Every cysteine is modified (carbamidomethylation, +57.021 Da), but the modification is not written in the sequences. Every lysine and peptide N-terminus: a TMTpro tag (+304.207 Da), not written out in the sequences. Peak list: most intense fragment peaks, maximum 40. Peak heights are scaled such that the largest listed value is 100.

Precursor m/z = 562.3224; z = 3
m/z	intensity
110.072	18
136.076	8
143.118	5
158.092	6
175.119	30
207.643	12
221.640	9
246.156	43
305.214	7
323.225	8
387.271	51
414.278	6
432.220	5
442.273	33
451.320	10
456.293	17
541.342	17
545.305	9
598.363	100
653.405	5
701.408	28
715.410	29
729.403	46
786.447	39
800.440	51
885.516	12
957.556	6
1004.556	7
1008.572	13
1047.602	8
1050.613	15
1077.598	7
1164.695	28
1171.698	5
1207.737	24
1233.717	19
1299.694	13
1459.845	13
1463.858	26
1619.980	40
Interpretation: HVGMAVAGLLADAR
Chance of being right: 99%
Mods: only the fixed ones; Formula: C67[13C]7H126N20[15N]2O20S; Precursor error: +2.3 ppm; Share of listed intensity explained: 59%; Bonds covered: 11 of 13; Species: Python bivittatus
Assigned peaks: 110.072 -> immonium H | 158.092 -> y(1)-NH3 | 175.119 -> y(1) | 221.640 -> b(1)++ | 246.156 -> y(2) | 305.214 -> tag ion | 414.278 -> a(1) | 432.220 -> y(4) | 442.273 -> b(1) | 541.342 -> b(2) | 545.305 -> y(5) | 598.363 -> b(3) | 701.408 -> a(4) | 715.410 -> y(7) | 729.403 -> b(4) | 786.447 -> y(8) | 800.440 -> b(5) | 885.516 -> y(9)

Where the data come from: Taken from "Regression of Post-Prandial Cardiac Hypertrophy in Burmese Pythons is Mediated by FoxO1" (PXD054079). The sample was taken from Python bivittatus. Proteolysis: trypsin. Data were collected on Q Exactive HF-X. Fragment peaks have been charge-reduced to 1+ wherever their charge could be determined.